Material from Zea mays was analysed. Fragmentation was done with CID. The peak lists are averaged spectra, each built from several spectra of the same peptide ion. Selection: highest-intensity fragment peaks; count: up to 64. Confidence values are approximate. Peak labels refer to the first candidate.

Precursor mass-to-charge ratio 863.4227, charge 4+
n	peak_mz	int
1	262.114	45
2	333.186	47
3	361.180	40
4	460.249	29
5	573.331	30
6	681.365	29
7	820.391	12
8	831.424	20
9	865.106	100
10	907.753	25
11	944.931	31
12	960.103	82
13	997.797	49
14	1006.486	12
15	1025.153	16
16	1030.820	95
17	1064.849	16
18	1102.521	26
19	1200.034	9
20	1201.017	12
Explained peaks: y21^2 (1200.034), y26^3 (960.103), y27^3 (997.797), y28^3 (1030.820), b3 (262.114), b4 (361.180), b5 (460.249), b6 (573.331), b14^2 (681.365), a4 (333.186)
Putative IDs:
  FGGVVLGTALHHTASDASSAFHFFQTWSALC(cam)K (60%)